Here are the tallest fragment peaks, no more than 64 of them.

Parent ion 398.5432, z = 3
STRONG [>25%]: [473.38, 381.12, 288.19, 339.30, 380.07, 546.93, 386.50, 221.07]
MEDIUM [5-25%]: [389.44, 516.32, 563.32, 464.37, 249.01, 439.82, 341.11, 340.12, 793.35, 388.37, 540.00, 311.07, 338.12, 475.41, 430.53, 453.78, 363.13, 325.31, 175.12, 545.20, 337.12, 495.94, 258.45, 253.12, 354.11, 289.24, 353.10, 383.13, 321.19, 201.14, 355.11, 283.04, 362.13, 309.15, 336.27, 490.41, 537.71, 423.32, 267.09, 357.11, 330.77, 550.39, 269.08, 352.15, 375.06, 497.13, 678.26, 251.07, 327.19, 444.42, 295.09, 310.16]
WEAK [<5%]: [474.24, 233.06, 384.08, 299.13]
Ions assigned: 175.12 = y1 | 221.07 = a2 | 249.01 = b2 | 288.19 = y2 | 388.37 = b7-H2O 2+ | 453.78 = b8 2+ | 473.38 = y8 2+ | 516.32 = y4 | 546.93 = y9 2+ | 563.32 = b5 | 678.26 = b6 | 793.35 = b7
Top hit: TFKDADDLIR
ID confidence: 99%
Runners-up: none in contention
Precursor error: -0.9 ppm
Explained intensity: 37%
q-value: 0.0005
Measured neutral mass: 1192.608 Da

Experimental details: Metaproteomics of a methanogenic limonene-degrading enrichment culture containing Methanosaeta and the Omnitrophica (OP3) epibiont Candidatus Velamenicoccus archaeovorus, to study its predatory metabolism. Two replicate cultures were split by differential centrifugation into three cell fractions (10kS cells, 100S aggregates, 100S cells), each separated by SDS-PAGE into 10 gel slices. Recorded for this sample: run type: fraction series; organism: Methanosaeta and Candidatus Velamenicoccus archaeovorus (enrichment culture); material: cells; medium: methanogenic medium with limonene as carbon source; fraction: gel slice 02. Protease: trypsin. Acquisition: CID on LTQ Orbitrap Velos. MS2 resolution: low (0.5 m/z tolerance).